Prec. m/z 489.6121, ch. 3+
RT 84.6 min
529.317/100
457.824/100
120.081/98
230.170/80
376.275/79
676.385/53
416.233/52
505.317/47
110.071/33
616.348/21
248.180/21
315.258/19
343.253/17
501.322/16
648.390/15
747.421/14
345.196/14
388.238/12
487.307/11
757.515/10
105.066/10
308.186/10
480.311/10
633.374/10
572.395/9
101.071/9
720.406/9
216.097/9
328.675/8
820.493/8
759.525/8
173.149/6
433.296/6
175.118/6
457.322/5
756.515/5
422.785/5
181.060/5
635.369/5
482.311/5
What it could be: {"(tmt)-DALFASQEK(tmt)": "99%"}
Modified residues: a TMT 6/10/11-plex tag on the N-terminus and a TMT 6/10/11-plex tag on K9
Chemical formula: C60[13C]8H109N13[15N]2O20
Calculated monoisotopic mass: 1465.8182 Da
Precursor error: -2.6 ppm
Intensity explained: 69%
Backbone bonds with an ion: 8 of 8
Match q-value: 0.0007
Species: Mus musculus
Measured neutral mass: 1465.814 Da
Fragment ions:
376.28,y1 +K(tmt)
505.32,y2 +E
633.37,y3 +Q
720.41,y4 +S
345.20,b1 +(tmt)-D
416.23,b2 +A
529.32,b3 +L
676.39,b4 +F
747.42,b5 +A
487.31,y2-H2O
616.35,y3-NH3
308.19,y3-H2O^2
388.24,a2
501.32,a3
648.39,a4
216.10,int SQ
101.07,Imm-Q
120.08,Imm-F
230.17,whole tag

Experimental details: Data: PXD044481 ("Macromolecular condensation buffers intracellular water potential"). The sample was sourced from Mus musculus. Sample conditions: material: primary lung fibroblasts; tmt channels: control, hypoosmotic, hyperosmotic, low temperature, high temperature (duplicates) mixed in one run. The peptides result from digestion with trypsin. MS/MS on Q Exactive, fragmentation by HCD.